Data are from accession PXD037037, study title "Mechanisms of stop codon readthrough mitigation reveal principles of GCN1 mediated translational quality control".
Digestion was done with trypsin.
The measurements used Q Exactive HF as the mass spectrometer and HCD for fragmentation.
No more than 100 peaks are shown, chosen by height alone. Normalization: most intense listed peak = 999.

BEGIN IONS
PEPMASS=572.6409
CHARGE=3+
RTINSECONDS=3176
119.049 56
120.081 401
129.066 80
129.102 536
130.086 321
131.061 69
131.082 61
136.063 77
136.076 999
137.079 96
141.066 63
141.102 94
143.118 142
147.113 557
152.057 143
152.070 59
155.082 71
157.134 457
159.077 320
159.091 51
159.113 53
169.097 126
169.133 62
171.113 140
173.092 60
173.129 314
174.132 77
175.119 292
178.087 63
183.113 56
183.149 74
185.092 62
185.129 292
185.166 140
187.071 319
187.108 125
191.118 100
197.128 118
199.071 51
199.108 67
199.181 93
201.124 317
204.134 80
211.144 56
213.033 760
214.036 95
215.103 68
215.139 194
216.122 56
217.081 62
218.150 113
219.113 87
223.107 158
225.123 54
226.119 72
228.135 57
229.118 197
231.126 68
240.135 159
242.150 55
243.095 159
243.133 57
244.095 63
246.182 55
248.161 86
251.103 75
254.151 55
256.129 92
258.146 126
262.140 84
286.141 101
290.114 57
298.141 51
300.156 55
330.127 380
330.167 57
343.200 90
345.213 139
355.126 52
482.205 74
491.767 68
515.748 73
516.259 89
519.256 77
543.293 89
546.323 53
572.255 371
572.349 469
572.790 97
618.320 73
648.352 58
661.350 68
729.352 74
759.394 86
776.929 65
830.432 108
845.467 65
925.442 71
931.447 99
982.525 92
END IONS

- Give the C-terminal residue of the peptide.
  The residue is lysine (K).

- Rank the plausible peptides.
  YSGLANKHAIDVSAAAK
Estimated probability: 99%
Other possibilities: none in contention

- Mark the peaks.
  m/z 129.102: y1-H2O+
m/z 130.086: y1-NH3+
m/z 136.076: imm Y
m/z 137.079: imm Y iso1
m/z 147.113: y1+
m/z 201.124: y2-NH3+
m/z 218.150: y2+
m/z 223.107: a2+
m/z 240.135: internal SGL-H2O
m/z 242.150: internal GLA
m/z 251.103: b2+
m/z 258.146: internal SGL
m/z 290.114: b3-H2O+
m/z 300.156: internal AID
m/z 343.200: y4-NH3+
m/z 491.767: y10++
m/z 546.323: y6+
m/z 648.352: y13++
m/z 661.350: y7+
m/z 776.929: y16++
m/z 845.467: y9+
m/z 925.442: b9-NH3+
m/z 982.525: y10+

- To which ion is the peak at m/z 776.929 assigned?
  The identity of the m/z 776.929 peak is y16++: the last 16 residues (SGLANKHAIDVSAAAK), charge 2+.